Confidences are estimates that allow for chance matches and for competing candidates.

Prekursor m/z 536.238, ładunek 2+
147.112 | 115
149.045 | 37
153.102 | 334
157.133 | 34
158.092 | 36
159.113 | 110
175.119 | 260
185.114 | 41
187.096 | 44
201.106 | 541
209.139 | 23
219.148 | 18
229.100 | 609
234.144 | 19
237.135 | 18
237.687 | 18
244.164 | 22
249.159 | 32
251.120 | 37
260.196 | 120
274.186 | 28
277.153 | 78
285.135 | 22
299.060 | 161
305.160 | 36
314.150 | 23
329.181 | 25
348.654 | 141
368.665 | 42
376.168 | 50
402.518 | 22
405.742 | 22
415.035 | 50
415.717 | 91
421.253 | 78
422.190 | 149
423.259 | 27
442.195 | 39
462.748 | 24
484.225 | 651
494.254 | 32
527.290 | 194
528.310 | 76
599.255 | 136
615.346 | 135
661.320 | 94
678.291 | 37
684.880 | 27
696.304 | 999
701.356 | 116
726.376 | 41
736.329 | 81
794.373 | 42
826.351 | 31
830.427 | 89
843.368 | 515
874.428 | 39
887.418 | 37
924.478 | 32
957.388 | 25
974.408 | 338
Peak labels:
y1 175.119
y4 484.225
y5 599.255
y6 696.304
y6++ 348.654
y7 843.368
y7++ 422.190
y8 974.408
b2 229.100
b3 376.168
y1-NH3 158.092
y6-H2O 678.291
y7-NH3 826.351
y8-NH3 957.388
a2 201.106
Candidate: PMFPDHGDR
Reliability: near certain, 99%
PTMs: none | Formula: C46H66N14O14S | Explained intensity: 62% | Peptide ends: one end was not made by the enzyme

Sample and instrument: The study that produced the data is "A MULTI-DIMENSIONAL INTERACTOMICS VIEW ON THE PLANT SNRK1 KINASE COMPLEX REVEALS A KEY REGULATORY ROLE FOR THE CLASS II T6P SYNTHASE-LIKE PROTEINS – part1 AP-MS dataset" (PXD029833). The sample was taken from Arabidopsis thaliana. The study maps the protein interaction landscape of the plant SnRK1 kinase complex in Arabidopsis. This part holds affinity purification–mass spectrometry runs of GSrhino-tagged SnRK1 subunits and interactors, expressed in cell cultures or seedlings, with some experiments using DSP cross-linking or digitonin. The digest was prepared with trypsin.